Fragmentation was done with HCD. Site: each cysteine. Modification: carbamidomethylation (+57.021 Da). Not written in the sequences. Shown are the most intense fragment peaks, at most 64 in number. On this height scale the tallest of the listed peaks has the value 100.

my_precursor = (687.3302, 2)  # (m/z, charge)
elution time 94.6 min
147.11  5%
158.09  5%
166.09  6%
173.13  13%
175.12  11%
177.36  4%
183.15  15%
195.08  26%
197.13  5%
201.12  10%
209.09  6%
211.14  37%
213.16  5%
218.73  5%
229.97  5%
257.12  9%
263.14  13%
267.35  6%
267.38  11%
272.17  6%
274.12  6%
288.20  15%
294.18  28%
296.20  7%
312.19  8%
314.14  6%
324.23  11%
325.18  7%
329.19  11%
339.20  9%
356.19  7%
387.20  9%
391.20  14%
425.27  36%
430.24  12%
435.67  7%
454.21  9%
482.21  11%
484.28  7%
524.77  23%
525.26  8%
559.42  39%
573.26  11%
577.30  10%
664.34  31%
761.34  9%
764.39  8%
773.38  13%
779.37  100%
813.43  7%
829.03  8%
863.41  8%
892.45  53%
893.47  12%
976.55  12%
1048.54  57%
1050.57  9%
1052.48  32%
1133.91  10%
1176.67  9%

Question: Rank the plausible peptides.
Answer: [Gln->pyro-Glu]-QPICLDSFTGPR
Probability: 99%

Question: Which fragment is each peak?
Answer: y1-NH3+ 158.09, y1+ 175.12, b2+ 209.09, y2+ 272.17, a3+ 294.18, y3+ 329.19, y4+ 430.24, a4+ 454.21, b4+ 482.21, y5+ 577.30, y6+ 664.34, y7+ 779.37, y8+ 892.45, y9+ 1052.48

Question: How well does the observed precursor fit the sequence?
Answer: Calc. m/z 687.3295, error +1.0 ppm.

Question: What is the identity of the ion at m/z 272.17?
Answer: m/z 272.17 is due to y2+, that is, the last 2 residues (PR), charge 1+.